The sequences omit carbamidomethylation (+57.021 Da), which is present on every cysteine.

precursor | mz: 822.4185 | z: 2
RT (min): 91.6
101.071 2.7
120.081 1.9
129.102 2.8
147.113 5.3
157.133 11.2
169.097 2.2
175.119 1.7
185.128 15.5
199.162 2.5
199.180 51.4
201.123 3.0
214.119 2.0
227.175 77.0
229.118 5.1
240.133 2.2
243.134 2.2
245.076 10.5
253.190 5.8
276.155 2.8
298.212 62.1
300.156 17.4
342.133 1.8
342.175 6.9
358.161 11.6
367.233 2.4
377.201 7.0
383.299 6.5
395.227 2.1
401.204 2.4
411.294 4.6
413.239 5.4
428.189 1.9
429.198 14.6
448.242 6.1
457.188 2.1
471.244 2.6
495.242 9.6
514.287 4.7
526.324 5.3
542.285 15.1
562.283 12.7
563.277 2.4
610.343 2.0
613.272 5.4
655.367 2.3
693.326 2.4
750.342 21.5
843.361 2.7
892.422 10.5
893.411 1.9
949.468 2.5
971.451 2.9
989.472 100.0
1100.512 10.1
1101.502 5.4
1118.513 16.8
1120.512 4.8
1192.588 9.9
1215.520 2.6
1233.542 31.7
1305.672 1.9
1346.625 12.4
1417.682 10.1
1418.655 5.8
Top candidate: LLALDEPAAGMNATEK 99%
Modifications: none
Molecular formula: C70H118N18O25S
Error: -0.7 ppm
Explained intensity: 83%
Backbone bonds with an ion: 13 of 15
Order not fixed by the main ion series: none
Peak labels: 129.102 -> y1-H2O, 147.113 -> y1, 157.133 -> LA-CO internal, 169.097 -> PA internal, 185.128 -> LA internal, 199.180 -> a2, 201.123 -> LD-CO internal, 227.175 -> b2, 229.118 -> LD internal, 240.133 -> PAA internal, 245.076 -> DE internal, 276.155 -> y2, 298.212 -> b3, 300.156 -> ALD internal, 358.161 -> LDE internal, 377.201 -> y3, 383.299 -> a4, 411.294 -> b4, 413.239 -> LALD internal, 429.198 -> ALDE internal, 448.242 -> y4, 495.242 -> y10++, 526.324 -> b5, 562.283 -> y5, 655.367 -> b6, 693.326 -> y6, 750.342 -> y7, 892.422 -> y9, 971.451 -> y10-H2O, 989.472 -> y10, 1100.512 -> y11-H2O, 1118.513 -> y11, 1215.520 -> y12-H2O, 1233.542 -> y12, 1346.625 -> y13

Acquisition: For digestion, trypsin was used. Instrument used: Q Exactive HF. Fragmentation used: HCD.